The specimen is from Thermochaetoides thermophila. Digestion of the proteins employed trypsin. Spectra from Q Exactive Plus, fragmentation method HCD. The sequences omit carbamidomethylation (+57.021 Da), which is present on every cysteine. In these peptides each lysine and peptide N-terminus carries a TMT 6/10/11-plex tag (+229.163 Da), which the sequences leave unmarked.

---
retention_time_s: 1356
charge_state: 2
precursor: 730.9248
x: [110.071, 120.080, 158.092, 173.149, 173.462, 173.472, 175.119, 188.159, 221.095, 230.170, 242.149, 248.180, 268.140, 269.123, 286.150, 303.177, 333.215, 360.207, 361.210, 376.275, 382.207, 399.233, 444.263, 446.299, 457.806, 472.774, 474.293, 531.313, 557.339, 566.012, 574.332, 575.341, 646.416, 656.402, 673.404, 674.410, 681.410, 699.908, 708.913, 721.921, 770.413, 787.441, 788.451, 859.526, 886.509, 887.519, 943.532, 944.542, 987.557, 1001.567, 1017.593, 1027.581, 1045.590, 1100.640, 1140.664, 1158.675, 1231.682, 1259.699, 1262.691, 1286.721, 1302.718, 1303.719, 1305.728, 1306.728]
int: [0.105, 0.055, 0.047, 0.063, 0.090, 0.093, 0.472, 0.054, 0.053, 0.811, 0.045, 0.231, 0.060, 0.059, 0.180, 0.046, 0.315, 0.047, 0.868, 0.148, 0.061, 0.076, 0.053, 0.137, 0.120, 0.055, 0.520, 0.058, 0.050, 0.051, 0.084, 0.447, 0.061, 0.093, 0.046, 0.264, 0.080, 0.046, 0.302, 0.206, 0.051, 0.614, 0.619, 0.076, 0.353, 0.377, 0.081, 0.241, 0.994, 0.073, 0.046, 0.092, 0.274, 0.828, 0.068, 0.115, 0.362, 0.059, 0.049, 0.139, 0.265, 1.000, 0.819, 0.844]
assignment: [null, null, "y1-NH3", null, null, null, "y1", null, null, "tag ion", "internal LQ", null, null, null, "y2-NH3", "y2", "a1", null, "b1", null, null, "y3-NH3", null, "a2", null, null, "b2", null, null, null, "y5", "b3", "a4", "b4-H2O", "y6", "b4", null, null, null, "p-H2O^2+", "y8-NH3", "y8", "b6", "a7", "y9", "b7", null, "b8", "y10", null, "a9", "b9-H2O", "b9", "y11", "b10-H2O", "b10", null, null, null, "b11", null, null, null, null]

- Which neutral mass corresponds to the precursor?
  1459.835 Da, calculated as (m/z − 1.00728) × 2.

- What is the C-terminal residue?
  R, arginine.

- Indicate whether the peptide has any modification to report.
  No reportable modification.

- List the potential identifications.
  MITVGGVGTLQR [99%]

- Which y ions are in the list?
  y1, y2, y5, y6, y8, y9, y10 and y11.

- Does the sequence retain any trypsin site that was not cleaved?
  No site was missed.